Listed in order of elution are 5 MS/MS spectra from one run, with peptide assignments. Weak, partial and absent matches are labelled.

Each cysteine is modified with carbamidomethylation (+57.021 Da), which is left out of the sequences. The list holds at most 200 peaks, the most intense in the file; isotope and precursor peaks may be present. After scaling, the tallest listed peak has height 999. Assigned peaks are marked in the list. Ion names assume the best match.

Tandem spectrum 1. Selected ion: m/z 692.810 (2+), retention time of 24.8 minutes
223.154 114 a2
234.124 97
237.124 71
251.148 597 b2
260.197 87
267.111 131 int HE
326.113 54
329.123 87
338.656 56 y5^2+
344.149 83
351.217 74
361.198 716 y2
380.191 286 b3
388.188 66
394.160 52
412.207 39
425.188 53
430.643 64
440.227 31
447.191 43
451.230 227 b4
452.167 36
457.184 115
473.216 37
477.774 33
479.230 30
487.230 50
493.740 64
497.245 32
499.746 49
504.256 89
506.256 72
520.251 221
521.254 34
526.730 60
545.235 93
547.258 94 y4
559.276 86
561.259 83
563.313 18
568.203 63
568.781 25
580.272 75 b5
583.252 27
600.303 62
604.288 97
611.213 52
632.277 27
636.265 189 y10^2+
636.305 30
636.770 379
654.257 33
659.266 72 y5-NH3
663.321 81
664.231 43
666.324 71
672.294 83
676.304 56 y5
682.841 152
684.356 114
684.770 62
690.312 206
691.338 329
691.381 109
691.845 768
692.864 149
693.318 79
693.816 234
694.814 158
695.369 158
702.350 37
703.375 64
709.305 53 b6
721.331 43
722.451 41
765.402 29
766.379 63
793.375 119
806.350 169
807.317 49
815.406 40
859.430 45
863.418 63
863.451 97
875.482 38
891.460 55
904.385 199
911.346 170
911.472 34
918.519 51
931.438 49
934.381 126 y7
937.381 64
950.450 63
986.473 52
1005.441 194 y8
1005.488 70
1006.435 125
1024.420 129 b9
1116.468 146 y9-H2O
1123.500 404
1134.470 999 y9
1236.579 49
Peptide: IHEAEEEADWR 99%
Calculated monoisotopic mass: 1383.6055 Da
Further peaks fit a co-eluting peptide: RFTDSSVQSDIK/2 at m/z 691.85, with y2 260.20, b4 520.25, y8 863.45, b10 1123.50, b11 1236.58

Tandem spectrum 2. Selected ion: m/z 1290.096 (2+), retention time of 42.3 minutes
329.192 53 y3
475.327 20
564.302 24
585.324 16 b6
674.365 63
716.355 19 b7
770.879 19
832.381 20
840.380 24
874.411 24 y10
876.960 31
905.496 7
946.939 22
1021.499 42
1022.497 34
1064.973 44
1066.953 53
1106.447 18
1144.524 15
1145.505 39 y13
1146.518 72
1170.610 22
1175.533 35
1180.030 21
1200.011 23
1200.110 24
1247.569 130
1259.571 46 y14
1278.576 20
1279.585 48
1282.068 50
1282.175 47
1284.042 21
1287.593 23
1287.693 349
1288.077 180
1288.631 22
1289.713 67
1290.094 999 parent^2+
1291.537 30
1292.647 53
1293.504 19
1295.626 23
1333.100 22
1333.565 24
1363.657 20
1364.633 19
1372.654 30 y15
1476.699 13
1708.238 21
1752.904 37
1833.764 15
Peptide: ALSELAMDSSTTLNAAESSAGDGAGPR 90%
Calculated monoisotopic mass: 2578.1817 Da

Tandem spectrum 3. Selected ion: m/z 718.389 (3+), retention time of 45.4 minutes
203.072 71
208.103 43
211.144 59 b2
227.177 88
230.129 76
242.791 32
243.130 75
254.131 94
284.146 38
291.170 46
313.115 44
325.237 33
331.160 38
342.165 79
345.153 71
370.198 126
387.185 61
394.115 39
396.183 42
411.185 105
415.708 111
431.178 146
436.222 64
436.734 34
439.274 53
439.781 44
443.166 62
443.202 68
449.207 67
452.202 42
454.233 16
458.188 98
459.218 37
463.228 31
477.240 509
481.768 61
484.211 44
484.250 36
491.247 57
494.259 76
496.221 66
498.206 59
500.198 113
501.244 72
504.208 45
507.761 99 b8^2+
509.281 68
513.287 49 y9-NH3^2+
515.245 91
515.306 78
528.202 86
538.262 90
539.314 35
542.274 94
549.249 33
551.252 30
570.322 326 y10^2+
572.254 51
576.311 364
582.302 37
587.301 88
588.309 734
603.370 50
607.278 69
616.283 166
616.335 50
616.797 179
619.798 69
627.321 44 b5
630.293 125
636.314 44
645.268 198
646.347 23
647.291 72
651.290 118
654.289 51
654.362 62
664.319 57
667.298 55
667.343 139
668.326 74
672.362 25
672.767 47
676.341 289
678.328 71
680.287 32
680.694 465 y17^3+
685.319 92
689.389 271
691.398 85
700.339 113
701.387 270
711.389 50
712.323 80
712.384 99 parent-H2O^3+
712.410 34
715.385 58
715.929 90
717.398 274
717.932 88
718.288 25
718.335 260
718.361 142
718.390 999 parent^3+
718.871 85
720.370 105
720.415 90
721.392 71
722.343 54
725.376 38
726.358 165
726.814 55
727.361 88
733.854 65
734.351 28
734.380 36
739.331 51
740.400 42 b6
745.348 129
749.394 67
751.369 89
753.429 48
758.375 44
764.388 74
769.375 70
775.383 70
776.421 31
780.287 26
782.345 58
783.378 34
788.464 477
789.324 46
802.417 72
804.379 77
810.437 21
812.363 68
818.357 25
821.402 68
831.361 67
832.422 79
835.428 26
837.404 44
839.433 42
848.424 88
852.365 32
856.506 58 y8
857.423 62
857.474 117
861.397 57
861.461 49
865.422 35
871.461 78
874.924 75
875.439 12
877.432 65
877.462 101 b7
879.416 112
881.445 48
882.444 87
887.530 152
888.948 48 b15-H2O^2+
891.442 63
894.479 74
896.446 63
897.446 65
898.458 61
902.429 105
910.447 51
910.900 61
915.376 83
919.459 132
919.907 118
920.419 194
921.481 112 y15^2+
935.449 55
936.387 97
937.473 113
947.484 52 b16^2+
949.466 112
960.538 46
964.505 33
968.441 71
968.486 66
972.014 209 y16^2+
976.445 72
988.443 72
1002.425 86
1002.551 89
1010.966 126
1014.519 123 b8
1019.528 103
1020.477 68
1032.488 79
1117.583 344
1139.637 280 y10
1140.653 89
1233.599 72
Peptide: LPTEWIHHPWDAPLTVLK 60%

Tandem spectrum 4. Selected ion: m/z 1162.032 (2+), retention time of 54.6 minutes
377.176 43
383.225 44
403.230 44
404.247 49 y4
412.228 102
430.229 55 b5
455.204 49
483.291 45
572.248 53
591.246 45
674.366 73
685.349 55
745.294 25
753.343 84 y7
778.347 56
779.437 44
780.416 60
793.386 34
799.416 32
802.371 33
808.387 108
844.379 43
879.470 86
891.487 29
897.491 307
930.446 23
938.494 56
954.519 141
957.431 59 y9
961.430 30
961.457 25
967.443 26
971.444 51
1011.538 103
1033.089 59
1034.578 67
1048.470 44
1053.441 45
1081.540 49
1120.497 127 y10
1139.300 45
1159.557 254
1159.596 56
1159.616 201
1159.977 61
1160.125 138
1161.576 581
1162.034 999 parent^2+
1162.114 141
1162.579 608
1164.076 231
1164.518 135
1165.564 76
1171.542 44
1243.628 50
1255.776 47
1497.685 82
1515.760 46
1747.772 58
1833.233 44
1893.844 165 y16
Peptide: GATSLPFWEDVYGFDM(ox)SSIGK 90%
Calculated monoisotopic mass: 2322.0515 Da

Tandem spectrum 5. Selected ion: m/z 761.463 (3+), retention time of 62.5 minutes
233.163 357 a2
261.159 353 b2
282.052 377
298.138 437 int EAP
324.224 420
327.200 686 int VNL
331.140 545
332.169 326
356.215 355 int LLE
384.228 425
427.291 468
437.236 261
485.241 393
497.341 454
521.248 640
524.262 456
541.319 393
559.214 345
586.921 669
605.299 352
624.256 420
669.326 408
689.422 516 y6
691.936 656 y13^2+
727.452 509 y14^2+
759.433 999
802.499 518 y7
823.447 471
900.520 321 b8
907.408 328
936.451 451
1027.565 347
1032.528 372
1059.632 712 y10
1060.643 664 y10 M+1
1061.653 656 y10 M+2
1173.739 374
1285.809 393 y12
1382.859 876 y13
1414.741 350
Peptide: LFVNLLEAPLIGSLIVDSLKK 90%
Calculated monoisotopic mass: 2281.3661 Da

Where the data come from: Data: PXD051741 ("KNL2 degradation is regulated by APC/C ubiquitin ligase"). The sample was prepared from Arabidopsis thaliana. The study asks how the kinetochore protein KNL2 is degraded in Arabidopsis and tests the role of the APC/C ubiquitin ligase. Tagged KNL2 was affinity-purified from Arabidopsis suspension cells, and the co-purified proteins were identified by gel-based LC-MS/MS to find interaction partners, including ubiquitin-pathway proteins. Conditions of this sample: extract: IgG bead affinity purification, in-gel tryptic digest. The peptides come from proteins digested with trypsin. The instrument in this experiment was maXis.